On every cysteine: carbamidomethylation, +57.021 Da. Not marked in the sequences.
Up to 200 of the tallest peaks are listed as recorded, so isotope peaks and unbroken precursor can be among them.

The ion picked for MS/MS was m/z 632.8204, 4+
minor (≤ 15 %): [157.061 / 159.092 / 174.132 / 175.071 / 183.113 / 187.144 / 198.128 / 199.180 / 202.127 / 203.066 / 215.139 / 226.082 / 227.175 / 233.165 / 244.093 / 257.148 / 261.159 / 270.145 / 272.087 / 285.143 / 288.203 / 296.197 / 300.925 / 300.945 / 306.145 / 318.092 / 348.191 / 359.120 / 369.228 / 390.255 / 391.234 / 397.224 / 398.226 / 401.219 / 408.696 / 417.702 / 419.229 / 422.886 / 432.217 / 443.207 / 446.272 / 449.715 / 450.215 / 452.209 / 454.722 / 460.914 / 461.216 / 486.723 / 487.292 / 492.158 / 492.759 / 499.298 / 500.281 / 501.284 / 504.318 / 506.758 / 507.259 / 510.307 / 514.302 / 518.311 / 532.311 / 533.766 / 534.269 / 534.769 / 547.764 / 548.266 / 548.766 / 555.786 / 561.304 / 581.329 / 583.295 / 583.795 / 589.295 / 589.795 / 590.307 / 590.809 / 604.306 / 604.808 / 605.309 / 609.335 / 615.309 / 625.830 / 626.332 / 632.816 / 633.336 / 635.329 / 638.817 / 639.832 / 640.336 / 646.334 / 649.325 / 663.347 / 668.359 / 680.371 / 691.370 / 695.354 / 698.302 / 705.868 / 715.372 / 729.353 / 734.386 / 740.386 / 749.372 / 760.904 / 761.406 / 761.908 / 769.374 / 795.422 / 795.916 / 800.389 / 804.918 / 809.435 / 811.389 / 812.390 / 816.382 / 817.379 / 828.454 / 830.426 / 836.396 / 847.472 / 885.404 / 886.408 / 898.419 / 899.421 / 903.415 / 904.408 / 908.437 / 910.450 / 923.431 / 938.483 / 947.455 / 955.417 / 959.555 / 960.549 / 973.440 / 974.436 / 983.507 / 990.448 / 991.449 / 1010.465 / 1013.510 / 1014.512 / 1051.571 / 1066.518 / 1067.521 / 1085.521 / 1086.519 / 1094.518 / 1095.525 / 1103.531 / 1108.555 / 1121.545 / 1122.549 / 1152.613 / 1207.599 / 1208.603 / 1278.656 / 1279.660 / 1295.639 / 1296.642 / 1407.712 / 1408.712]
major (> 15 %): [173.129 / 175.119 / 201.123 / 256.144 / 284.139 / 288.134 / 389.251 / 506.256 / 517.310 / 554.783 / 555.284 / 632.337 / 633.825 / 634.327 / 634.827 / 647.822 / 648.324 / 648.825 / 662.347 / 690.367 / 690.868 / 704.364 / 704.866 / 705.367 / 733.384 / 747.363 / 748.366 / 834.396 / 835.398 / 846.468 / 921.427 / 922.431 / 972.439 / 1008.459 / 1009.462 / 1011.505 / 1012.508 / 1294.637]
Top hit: TVFFHHELPWIISSSDDQTIR
Reliability: 0.99
Other contenders: n/a
Molecular formula: C116H170N30O34
Matched intensity: 67%
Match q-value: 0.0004
Neutral mass: 2527.252 Da
Order taken from the database: T1-V2, F4-H6
Peaks accounted for:
- 157.061: internal-SS-H2O
- 159.092: imm W
- 173.129: a2+
- 174.132: a2+ M+1
- 175.071: internal-SS
- 175.119: y1+
- 183.113: b2-H2O+
- 187.144: internal-TI-CO
- 199.180: internal-II-CO
- 201.123: b2+
- 202.127: b2+ M+1
- 203.066: internal-SD
- 215.139: internal-TI
- 227.175: internal-II
- 244.093: internal-DQ
- 256.144: internal-PW-CO
- 257.148: internal-PW-CO M+1
- 284.139: internal-PW
- 285.143: internal-PW M+1
- 288.203: y2+
- 318.092: internal-SDD
- 348.191: b3+
- 359.120: internal-DDQ
- 389.251: y3+
- 390.255: y3+ M+1
- 397.224: internal-LPW
- 398.226: internal-LPW M+1
- 408.696: y7-H2O++
- 417.702: y7++
- 432.217: b10+++
- 449.715: b7++
- 452.209: y8-H2O++
- 461.216: y8++
- 499.298: y4-H2O+
- 500.281: y4-NH3+
- 501.284: y4-NH3+ M+1
- 506.256: b8++
- 506.758: b8++ M+1
- 507.259: b8++ M+2
- 510.307: internal-LPWI
- 517.310: y4+
- 518.311: y4+ M+1
- 554.783: b9++
- 555.284: b9++ M+1
- 555.786: b9++ M+2
- 615.309: y5-NH3+
- 632.816: precursor++++
- 638.817: b10-H2O++
- 647.822: b10++
- 648.324: b10++ M+1
- 648.825: b10++ M+2
- 649.325: b10++ M+3
- 695.354: b11-H2O++
- 704.364: b11++
- 704.866: b11++ M+1
- 705.367: b11++ M+2
- 705.868: b11++ M+3
- 729.353: y6-H2O+
- 747.363: y6+
- 748.366: y6+ M+1
- 749.372: y6+ M+2
- 760.904: b12++
- 761.406: b12++ M+1
- 761.908: b12++ M+2
- 769.374: b6+
- 795.422: b13-H2O++
- 795.916: b13-H2O++ M+1
- 816.382: y7-H2O+
- 817.379: y7-H2O+ M+1
- 834.396: y7+
- 835.398: y7+ M+1
- 836.396: y7+ M+2
- 898.419: b7+
- 899.421: b7+ M+1
- 903.415: y8-H2O+
- 921.427: y8+
- 922.431: y8+ M+1
- 923.431: y8+ M+2
- 983.507: a8+
- 990.448: y9-H2O+
- 991.449: y9-H2O+ M+1
- 1008.459: y9+
- 1009.462: y9+ M+1
- 1010.465: y9+ M+2
- 1011.505: b8+
- 1012.508: b8+ M+1
- 1013.510: b8+ M+2
- 1014.512: b8+ M+3
- 1103.531: y10-H2O+
- 1108.555: b9+
- 1121.545: y10+
- 1122.549: y10+ M+1
- 1294.637: b10+
- 1295.639: b10+ M+1
- 1296.642: b10+ M+2
- 1407.712: b11+
- 1408.712: b11+ M+1

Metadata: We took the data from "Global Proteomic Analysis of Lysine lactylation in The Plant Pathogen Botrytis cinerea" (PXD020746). Recorded for this sample: organism: Botrytis cinerea; strain: B05.10; material: mycelium; genotype: wild type; medium: YEPD; extract: anti-lactyllysine enriched tryptic peptides. Enzyme: trypsin. Acquisition: HCD on Q Exactive HF.